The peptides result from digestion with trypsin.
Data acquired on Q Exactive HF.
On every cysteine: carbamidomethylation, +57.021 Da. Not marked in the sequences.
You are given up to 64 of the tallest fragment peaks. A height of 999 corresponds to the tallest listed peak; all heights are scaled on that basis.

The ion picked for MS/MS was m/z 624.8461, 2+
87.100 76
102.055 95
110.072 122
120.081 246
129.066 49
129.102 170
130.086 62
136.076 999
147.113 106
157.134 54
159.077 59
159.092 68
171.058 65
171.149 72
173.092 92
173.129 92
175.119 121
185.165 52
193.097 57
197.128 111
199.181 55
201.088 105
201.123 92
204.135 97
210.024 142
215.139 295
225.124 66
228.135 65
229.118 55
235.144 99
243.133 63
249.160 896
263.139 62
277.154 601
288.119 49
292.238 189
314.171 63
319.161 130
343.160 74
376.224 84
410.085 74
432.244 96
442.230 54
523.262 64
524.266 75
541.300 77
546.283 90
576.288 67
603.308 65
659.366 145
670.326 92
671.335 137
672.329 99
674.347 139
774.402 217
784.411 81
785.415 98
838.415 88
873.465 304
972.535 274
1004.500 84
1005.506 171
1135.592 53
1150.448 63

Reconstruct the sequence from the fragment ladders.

A precursor at m/z 624.8461 with charge 2+ means a neutral mass of 1247.678 Da.

y series from the C-terminal end, starting value H2O + H+ (19.018):
y1 147.113: +128.095 = K
y2 204.135: +57.022 = G
y3 319.161: +115.026 = D
y4 432.244: +113.083 = L/I
y5 546.283: +114.039 = N
y6 659.366: +113.083 = L/I
y7 774.402: +115.036 = D
y8 873.465: +99.063 = V
y9 972.535: +99.070 = V
y10 1135.592: +163.057 = Y
Whole peptide (MH+) minus the last y ion: 113.09 = L/I

Start at 1.007 (a proton) and follow the b series from the N-terminus:
b2 277.154: +276.147 = possibly L/I + Y
b3 376.224: +99.070 = V

The peptide IYVVDLNIDGK is the match, with a theoretical mass of 1247.676 Da. The masses do not tell L from I, so that choice is not read from the ladders.

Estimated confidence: 0.99
Peak labels: y1 = 147.113, y2 = 204.135, y3 = 319.161, y4 = 432.244, y5 = 546.283, y6 = 659.366, y7 = 774.402, y8 = 873.465, y9 = 972.535, y10 = 1135.592, b2 = 277.154, b3 = 376.224, y1-H2O = 129.102, y1-NH3 = 130.086, a2 = 249.160, int DL-CO = 201.123, int LN = 228.135, int DL = 229.118, int YV-CO = 235.144, int YV = 263.139, int VVD = 314.171, int DLN = 343.160, int VDLN = 442.230, immonium Y = 136.076